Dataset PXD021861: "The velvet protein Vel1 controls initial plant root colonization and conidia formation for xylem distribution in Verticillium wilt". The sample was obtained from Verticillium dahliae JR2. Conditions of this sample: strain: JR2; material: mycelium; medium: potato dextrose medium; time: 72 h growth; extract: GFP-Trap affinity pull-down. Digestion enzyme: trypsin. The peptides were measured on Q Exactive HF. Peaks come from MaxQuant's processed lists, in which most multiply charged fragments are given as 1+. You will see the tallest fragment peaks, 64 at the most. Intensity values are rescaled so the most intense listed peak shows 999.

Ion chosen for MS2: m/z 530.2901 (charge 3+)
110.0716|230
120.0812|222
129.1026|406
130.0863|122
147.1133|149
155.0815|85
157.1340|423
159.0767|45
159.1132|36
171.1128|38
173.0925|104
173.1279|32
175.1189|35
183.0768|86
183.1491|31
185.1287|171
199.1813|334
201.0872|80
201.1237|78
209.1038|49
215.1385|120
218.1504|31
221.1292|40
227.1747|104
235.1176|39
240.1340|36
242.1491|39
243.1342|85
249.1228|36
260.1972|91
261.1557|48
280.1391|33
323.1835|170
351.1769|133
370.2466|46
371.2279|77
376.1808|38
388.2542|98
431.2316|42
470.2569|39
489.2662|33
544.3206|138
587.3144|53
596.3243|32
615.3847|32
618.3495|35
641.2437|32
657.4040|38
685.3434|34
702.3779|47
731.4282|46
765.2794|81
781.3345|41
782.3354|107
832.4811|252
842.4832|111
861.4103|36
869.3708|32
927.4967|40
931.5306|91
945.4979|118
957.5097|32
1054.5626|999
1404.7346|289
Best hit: ALAAAHPDNALLQQR - 99%
Modifications: none
Molecular formula: C68H113N23O21
Monoisotopic mass: 1587.8481 Da
Mass error: +0.2 ppm
Cleavages seen: 8 of 14
Protein: SRP54-type proteins GTP-binding domain-containing protein (BJF96_g2463, A0A2J8CB17)
Organism: Verticillium dahliae
Measured neutral mass: 1587.848 Da
Peak labels: y1 (175.1189); y3 (431.2316); y4 (544.3206); y5 (657.4040); y7 (842.4832); y8 (957.5097); y9 (1054.5626); y13 (1404.7346); b2 (185.1287); y8-18(2+) (470.2569); y10-18(2+) (587.3144); a2 (157.1340); int. AAH (280.1391); int. AAAH (351.1769); immonium H (110.0716)